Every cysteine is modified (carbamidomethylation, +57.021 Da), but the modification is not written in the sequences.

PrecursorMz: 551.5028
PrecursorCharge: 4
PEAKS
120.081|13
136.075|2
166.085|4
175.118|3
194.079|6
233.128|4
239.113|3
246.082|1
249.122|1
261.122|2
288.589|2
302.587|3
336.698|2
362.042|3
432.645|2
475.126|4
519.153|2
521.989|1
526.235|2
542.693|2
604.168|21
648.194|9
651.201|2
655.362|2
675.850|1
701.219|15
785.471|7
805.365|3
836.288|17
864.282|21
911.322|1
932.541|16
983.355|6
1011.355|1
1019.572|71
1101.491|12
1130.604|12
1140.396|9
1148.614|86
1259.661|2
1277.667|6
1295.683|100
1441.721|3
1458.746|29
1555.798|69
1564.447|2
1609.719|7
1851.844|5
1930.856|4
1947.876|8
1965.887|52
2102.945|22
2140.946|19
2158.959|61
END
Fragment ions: 120.081: imm F, 136.075: imm Y, 175.118: y_1, 233.128: PY-CO internal, 239.113: b_2, 261.122: PY internal, 336.698: y_5^2, 648.194: b_5, 655.362: y_5-NH3, 785.471: y_6, 932.541: y_7, 1019.572: y_8, 1130.604: y_9-H2O, 1148.614: y_9, 1277.667: y_10-H2O, 1295.683: y_10, 1441.721: y_11-NH3, 1458.746: y_11, 1555.798: y_12
Assignment: THNLEPYFESFINNLRR with an iron(III) ion in place of three protons (+52.911 Da) (unlocalised) (90%)
Precursor neutral mass: 2201.982 Da

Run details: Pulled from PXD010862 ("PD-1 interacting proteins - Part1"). Species: Mus musculus. Proteolysis: trypsin. Spectra from Orbitrap Fusion Lumos. Peaks come from MaxQuant's processed lists, in which most multiply charged fragments are given as 1+.